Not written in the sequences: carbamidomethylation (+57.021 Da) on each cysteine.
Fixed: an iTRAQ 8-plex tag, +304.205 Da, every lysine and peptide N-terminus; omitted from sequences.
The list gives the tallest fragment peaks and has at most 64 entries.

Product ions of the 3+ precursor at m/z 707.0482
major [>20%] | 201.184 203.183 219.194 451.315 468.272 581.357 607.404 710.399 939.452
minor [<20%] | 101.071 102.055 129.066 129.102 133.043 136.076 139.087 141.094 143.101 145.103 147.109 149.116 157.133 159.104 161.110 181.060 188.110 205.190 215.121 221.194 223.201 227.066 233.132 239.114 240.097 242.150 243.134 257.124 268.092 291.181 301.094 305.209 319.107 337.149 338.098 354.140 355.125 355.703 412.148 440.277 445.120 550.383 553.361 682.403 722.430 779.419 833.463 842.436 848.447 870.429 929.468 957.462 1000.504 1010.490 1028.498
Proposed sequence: YLECSALQQDGVK
Confidence in the match: confident
Molecular formula: C78[13C]14H151N23[15N]2O29S
Error: -0.6 ppm
Matched intensity: 64%
Bonds covered: 10 of 12
From protein: Rho-related GTP-binding protein RhoG (Rhog, Q32PX6)
Measured neutral mass: 2118.123 Da
Order not fixed by the main ion series: L7-Q9
Fragment annotation:
imm. Q 101.071
imm. E 102.055
imm. C(cam) 133.043
imm. Y 136.076
internal-LQ 242.150
internal-LE 243.134
internal-QQ 257.124
internal-CSA-H2O 301.094
intact tag 305.209
internal-CSA 319.107
a_1 440.277
y_1 451.315
b_1 468.272
y_2 550.383
a_2 553.361
b_2 581.357
y_3 607.404
a_3 682.403
b_3 710.399
y_4 722.430
y_5-NH3 833.463
a_4 842.436
b_4 870.429
a_5 929.468
b_5-H2O 939.452
b_5 957.462
a_6 1000.504
b_6-H2O 1010.490
b_6 1028.498

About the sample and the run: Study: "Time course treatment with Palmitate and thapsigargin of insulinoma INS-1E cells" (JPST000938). Derived from Rattus rattus. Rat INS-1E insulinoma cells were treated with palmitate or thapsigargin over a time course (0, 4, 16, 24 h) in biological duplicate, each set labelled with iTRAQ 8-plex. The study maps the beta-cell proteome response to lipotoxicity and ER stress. Experimental condition: material: INS-1E insulinoma cells; strain: INS-1E. Digestion of the proteins employed trypsin. How were the spectra acquired? On LTQ Orbitrap Velos, using HCD.